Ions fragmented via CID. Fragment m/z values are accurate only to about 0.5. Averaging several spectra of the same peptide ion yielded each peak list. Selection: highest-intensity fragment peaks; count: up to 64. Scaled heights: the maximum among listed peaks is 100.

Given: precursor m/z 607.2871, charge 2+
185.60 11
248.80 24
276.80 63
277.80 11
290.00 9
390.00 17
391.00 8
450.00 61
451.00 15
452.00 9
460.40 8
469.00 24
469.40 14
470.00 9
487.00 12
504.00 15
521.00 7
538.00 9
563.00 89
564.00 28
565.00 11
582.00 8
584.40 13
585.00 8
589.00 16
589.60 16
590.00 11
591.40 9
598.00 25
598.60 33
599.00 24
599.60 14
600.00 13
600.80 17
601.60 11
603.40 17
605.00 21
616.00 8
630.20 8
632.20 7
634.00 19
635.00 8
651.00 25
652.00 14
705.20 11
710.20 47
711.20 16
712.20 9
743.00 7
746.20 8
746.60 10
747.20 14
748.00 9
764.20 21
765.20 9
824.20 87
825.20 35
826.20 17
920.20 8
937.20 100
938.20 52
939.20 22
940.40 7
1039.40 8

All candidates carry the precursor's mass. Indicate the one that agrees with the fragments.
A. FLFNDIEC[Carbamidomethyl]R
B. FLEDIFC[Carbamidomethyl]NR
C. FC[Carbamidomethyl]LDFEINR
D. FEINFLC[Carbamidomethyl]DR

D, FEINFLC[Carbamidomethyl]DR.

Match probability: 0.99
Fragment ions: a2 at 248.80, b2 at 276.80, y2 at 290.00, b3 at 390.00, y3 at 450.00, y3 M+1 at 451.00, y7^2 at 469.00, b4-NH3 at 487.00, b4 at 504.00, y4 at 563.00, y4 M+1 at 564.00, precursor-H2O^2 at 598.00, b5 at 651.00, b5 M+1 at 652.00, y5 at 710.20, y5 M+1 at 711.20, b6-H2O at 746.20, b6-NH3 at 747.20, b6 at 764.20, b6 M+1 at 765.20, y6 at 824.20, y6 M+1 at 825.20, y7-NH3 at 920.20, y7 at 937.20, y7 M+1 at 938.20, b8 at 1039.40